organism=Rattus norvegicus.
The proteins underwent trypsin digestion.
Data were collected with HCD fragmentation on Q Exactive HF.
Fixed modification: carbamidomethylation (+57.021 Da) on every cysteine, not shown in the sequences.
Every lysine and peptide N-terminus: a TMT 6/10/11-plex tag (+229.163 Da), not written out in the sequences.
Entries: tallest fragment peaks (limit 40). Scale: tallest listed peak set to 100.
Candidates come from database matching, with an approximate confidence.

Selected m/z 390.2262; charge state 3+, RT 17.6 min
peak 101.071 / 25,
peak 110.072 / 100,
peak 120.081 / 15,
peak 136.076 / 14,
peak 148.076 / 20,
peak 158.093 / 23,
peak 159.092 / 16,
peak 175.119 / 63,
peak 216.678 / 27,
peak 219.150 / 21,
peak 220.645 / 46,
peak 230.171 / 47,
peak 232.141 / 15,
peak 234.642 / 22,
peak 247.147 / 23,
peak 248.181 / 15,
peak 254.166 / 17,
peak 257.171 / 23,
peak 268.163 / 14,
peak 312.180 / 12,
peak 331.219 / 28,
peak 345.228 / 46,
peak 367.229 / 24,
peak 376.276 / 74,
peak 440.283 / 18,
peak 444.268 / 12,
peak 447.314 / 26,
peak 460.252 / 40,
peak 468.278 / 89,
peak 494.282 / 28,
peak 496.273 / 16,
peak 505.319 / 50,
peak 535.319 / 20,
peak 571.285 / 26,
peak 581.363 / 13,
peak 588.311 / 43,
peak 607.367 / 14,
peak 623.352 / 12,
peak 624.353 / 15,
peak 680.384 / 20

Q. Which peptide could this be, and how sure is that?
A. THLQDLGR 99%

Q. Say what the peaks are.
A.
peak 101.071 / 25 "imm Q",
peak 110.072 / 100 "imm H",
peak 120.081 / 15 "n/a",
peak 136.076 / 14 "n/a",
peak 148.076 / 20 "n/a",
peak 158.093 / 23 "y1-NH3",
peak 159.092 / 16 "n/a",
peak 175.119 / 63 "y1",
peak 216.678 / 27 "n/a",
peak 219.150 / 21 "n/a",
peak 220.645 / 46 "n/a",
peak 230.171 / 47 "whole tag",
peak 232.141 / 15 "y2",
peak 234.642 / 22 "b2++",
peak 247.147 / 23 "n/a",
peak 248.181 / 15 "n/a",
peak 254.166 / 17 "n/a",
peak 257.171 / 23 "n/a",
peak 268.163 / 14 "n/a",
peak 312.180 / 12 "n/a",
peak 331.219 / 28 "b1",
peak 345.228 / 46 "y3",
peak 367.229 / 24 "n/a",
peak 376.276 / 74 "n/a",
peak 440.283 / 18 "a2",
peak 444.268 / 12 "n/a",
peak 447.314 / 26 "n/a",
peak 460.252 / 40 "y4",
peak 468.278 / 89 "b2",
peak 494.282 / 28 "n/a",
peak 496.273 / 16 "n/a",
peak 505.319 / 50 "n/a",
peak 535.319 / 20 "n/a",
peak 571.285 / 26 "y5-NH3",
peak 581.363 / 13 "b3",
peak 588.311 / 43 "y5",
peak 607.367 / 14 "n/a",
peak 623.352 / 12 "n/a",
peak 624.353 / 15 "n/a",
peak 680.384 / 20 "n/a"

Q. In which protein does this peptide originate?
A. SH3 domain-binding protein 1 (Sh3bp1, D3ZFJ3), residues 280 to 287.

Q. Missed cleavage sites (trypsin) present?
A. No site was missed.

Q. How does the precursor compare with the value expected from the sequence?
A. The calculated m/z equals 390.2260; accordingly, the error equals +0.4 ppm.